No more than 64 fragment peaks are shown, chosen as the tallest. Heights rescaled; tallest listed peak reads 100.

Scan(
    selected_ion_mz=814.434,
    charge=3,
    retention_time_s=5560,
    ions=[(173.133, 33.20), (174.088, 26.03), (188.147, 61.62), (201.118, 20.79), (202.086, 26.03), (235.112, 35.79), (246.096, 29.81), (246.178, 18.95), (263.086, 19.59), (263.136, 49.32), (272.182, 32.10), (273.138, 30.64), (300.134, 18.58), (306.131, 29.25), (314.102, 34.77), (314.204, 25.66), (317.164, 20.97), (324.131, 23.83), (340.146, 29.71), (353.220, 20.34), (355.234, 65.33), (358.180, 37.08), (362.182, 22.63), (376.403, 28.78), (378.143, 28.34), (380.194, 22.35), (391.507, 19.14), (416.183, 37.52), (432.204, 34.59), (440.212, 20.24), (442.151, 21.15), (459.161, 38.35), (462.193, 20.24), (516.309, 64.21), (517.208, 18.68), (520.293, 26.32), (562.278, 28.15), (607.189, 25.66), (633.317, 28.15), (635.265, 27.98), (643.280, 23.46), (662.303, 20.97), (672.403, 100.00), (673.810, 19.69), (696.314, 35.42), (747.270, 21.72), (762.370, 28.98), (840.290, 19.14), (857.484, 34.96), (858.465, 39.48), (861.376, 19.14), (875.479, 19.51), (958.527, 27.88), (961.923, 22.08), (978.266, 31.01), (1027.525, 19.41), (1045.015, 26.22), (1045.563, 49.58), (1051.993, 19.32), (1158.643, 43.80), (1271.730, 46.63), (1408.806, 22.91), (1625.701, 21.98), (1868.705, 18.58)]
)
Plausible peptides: {"LLQYSDALEHLLSTGQGVVLER": 0.90}
Theoretical neutral mass: 2440.2962 Da
Matched intensity: 25%
Order taken from the database: L1-Q3, Y4-H10, G15-Q16, G17-V18, V19-R22
Ions assigned:
| m/z | ion |
|---|---|
| 672.40 | y_6 |
| 355.23 | b_3 |
| 516.31 | y_4 |
| 1045.56 | y_10 |
| 1271.73 | y_12 |
| 1158.64 | y_11 |
| 857.48 | y_8 |
| 958.53 | y_9 |
| 362.18 | int. LEH-18 |
| 380.19 | int. LEH |

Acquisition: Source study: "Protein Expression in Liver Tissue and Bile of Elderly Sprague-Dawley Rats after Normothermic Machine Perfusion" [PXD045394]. Sample from Rattus norvegicus. Sample conditions: strain: Sprague-Dawley; material: liver tissue. Proteolytic enzyme: trypsin. MS/MS acquired on impact II.